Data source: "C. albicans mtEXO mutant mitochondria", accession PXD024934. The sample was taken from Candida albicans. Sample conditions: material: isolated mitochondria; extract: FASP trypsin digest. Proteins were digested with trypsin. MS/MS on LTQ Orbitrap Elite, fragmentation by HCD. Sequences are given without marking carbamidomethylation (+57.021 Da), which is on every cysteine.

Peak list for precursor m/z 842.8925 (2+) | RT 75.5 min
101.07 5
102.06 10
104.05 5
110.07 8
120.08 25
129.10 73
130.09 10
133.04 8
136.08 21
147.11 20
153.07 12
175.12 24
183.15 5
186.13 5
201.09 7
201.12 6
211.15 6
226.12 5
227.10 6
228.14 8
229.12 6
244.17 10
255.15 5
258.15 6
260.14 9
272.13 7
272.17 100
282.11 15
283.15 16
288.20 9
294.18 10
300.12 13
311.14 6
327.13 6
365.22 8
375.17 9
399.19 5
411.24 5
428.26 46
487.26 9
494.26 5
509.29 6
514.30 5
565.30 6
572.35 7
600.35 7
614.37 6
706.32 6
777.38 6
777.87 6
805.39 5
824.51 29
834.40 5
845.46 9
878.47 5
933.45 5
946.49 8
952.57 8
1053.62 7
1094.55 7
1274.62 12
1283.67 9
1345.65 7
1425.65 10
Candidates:
#1 MKDTDSEAEIAEAFK, probability 0.99
Modifications: none; Elemental formula: C71H113N17O28S; Theoretical neutral mass: 1683.7662 Da; Precursor mass error: +2.5 ppm; Share of listed intensity explained: 30%; Protein match: Calmodulin (CMD1, P23286); Position in protein: 77-91
Peaks accounted for: y1 147.11, y2 294.18, y3 365.22, y4 494.26, y5 565.30, y8 878.47, y10 1094.55, y13 1425.65, y14 2+ 777.38, b2 260.14, b3 375.17, y1-H2O 129.10, y1-NH3 130.09, imm(E) 102.06, imm(M) 104.05, imm(F) 120.08, y14 2+ isotope 777.87